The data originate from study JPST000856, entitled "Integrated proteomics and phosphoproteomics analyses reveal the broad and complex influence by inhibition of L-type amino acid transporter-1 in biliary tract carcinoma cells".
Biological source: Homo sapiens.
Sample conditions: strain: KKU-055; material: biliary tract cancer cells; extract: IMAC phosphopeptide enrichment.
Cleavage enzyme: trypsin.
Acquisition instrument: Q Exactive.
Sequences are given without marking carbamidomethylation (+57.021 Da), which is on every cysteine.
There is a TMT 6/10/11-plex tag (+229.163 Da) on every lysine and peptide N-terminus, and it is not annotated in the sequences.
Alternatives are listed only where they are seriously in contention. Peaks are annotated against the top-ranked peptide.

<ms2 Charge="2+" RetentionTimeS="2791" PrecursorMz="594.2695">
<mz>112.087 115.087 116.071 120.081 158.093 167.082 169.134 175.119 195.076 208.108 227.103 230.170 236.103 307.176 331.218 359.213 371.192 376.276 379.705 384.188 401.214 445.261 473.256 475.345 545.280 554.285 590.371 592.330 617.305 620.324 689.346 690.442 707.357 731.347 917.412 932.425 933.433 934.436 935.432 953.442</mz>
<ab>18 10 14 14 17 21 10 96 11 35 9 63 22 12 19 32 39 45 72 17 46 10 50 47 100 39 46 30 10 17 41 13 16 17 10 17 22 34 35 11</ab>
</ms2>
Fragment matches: 112.09 -> immonium R-17, 120.08 -> immonium F, 158.09 -> y1-17, 175.12 -> y1, 227.10 -> int(PE), 230.17 -> intact tag, 331.22 -> a1, 359.21 -> b1, 384.19 -> y3-17, 401.21 -> y3, 445.26 -> a2, 473.26 -> b2, 545.28 -> precursor-98^2, 592.33 -> a3, 617.31 -> y5-98, 620.32 -> b3, 689.35 -> b4-98, 731.35 -> y6-98
Candidate sequences:
* ENFS(+79.97)PER, 99%
Modifications: phosphorylation on S4; Elemental formula: C45[13C]4H76N12[15N]O19P; Calculated monoisotopic mass: 1186.5223 Da; Mass error: +1.8 ppm; Explained intensity: 51%; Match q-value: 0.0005; Source protein: E3 ubiquitin-protein ligase RBBP6 (RBBP6, Q7Z6E9); Position in protein: 858-864; Protein's organism: Homo sapiens; Observed mass: 1186.524 Da; Order taken from the database: P5-E6